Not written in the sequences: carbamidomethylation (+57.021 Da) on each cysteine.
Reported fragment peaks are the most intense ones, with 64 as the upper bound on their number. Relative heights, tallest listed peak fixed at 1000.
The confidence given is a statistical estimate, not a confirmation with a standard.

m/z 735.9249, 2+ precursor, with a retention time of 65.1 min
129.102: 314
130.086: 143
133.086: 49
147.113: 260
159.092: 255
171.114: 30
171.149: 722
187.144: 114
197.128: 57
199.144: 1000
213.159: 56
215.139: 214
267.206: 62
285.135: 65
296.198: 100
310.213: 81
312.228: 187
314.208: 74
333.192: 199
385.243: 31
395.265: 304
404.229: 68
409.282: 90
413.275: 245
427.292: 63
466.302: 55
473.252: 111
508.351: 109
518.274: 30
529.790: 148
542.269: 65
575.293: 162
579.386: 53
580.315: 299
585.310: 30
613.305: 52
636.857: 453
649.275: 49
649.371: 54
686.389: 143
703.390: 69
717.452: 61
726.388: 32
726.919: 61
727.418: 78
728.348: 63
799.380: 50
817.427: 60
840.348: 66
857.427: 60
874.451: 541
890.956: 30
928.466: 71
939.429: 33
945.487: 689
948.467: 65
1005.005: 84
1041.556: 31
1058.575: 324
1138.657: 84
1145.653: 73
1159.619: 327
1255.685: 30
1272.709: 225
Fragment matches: y(1) = 147.11 | y(2) = 333.19 | y(3) = 404.23 | y(4) = 518.27 | y(5) = 575.29 | y(6) = 703.39 | y(7) = 817.43 | y(8) = 874.45 | y(9) = 945.49 | y(9)^2 = 473.25 | y(10) = 1058.58 | y(10)^2 = 529.79 | y(11) = 1159.62 | y(11)^2 = 580.32 | y(12) = 1272.71 | y(12)^2 = 636.86 | y(13)^2 = 686.39 | b(2) = 199.14 | b(3) = 312.23 | b(4) = 413.28 | b(12) = 1138.66 | y(1)-H2O = 129.10 | y(1)-NH3 = 130.09 | y(8)-NH3 = 857.43 | y(9)-NH3 = 928.47 | y(10)-NH3 = 1041.56 | y(12)-NH3 = 1255.69 | b(4)-H2O = 395.27 | b(5)-H2O = 508.35 | b(6)-H2O = 579.39 | a(2) = 171.15 | parent-H2O^2 = 726.92 | parent-NH3^2 = 727.42 | internal LT-CO = 187.14 | internal LT-H2O = 197.13 | internal VL = 213.16 | internal LT = 215.14 | internal VLT-H2O = 296.20 | internal VLT = 314.21 | internal VLTL = 427.29 | immonium W = 159.09
Plausible peptides:
1. VVLTLAGNKGNAWK (confidence 99%)
Mods: none; Share of listed intensity explained: 87%; Bonds covered: 13 of 13; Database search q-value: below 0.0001; Taxon: Nematostella vectensis; Measured neutral mass: 1469.835 Da

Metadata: The sample derives from Nematostella vectensis. enzyme=trypsin. The fragmentation method was HCD, and the measurements were made on Q Exactive.